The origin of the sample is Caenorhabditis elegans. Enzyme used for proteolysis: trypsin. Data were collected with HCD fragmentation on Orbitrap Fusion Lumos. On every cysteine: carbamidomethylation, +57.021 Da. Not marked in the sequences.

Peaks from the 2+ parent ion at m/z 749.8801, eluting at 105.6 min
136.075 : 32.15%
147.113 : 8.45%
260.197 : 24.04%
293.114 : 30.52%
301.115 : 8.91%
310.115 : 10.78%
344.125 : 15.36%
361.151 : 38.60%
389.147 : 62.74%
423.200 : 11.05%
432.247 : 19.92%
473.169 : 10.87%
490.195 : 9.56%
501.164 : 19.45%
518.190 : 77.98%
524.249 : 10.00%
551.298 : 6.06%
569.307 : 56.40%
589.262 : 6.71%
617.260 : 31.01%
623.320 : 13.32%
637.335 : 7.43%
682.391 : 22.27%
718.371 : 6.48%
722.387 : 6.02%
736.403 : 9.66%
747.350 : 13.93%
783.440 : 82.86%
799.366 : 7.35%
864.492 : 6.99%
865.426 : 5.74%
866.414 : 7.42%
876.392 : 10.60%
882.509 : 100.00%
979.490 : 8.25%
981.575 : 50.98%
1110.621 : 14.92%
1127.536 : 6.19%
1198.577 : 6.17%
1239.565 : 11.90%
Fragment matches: 147.113: y1 +K; 260.197: y2 +L; 432.247: y4 +GD; 569.307: y5 +H; 682.391: y6 +I; 783.440: y7 +T; 882.509: y8 +V; 981.575: y9 +V; 1110.621: y10 +E; 389.147: b3 +(-17.03)-QNY; 518.190: b4 +E; 617.260: b5 +V; 1239.565: b11; 551.298: y5-18; 864.492: y8-18; 501.164: b4-17; 799.366: b7-18; 361.151: a3; 490.195: a4; 589.262: a5; 293.114: YE internal; 310.115: HGD internal; 423.200: IHGD internal; 136.075: imm(Y)
Proposed peptide: (-17.03)-QNYEVVTIHGDLK
Probability correct: 99%
Mods: cyclisation to pyroglutamate on the N-terminus
Molecular formula: C67H103N17O22
Calculated monoisotopic mass: 1497.7464 Da
Error: -0.5 ppm
Matched intensity: 84%
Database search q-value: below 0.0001
Source protein: ATP-dependent RNA helicase laf-1 (laf-1, D0PV95)
Order not fixed by the main ion series: Q1-Y3, G10-D11